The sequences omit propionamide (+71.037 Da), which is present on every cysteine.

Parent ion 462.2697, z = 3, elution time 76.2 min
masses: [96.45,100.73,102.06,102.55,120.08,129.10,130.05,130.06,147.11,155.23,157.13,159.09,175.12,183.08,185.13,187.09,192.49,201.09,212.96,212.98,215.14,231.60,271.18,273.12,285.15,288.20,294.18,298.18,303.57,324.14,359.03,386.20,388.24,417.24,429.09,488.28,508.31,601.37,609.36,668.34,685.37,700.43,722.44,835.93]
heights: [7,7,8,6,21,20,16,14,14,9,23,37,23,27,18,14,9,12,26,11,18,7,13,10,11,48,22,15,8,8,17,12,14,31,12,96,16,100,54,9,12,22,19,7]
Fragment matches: {"y1": 175.12, "y2": 288.20, "y3": 417.24, "y4": 488.28, "y5": 601.37, "y6": 700.43, "b2": 215.14, "b4": 386.20, "b6": 685.37, "y2-NH3": 271.18, "b6-NH3": 668.34, "int LA-CO": 157.13, "int AE-H2O": 183.08, "int LA": 185.13, "int AE": 201.09, "int TNG": 273.12, "int NGI": 285.15, "immonium E": 102.06, "immonium W": 159.09}
Interpretation: LTNGIWVLAELR
Assignment confidence: near certain
Competing matches: nothing close
Modified residues: none
Elemental formula: C64H105N17O17
Calculated mass: 1383.7874 Da
Mass error: -0.1 ppm
Share of listed intensity explained: 59%
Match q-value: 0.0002
Protein: AP complex subunit beta (AP1B1, A0AAA9T8P4)
Residues: 962-973
Taxon: Bos taurus
Precursor neutral mass: 1383.787 Da

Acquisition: The analysed material came from Bos taurus. Recorded for this sample: strain: German Holstein; material: kidney cortex and medulla; medium: total mixed ration, 15% crude protein. Proteins were digested with trypsin. Mass spectrometer: Q Exactive HF.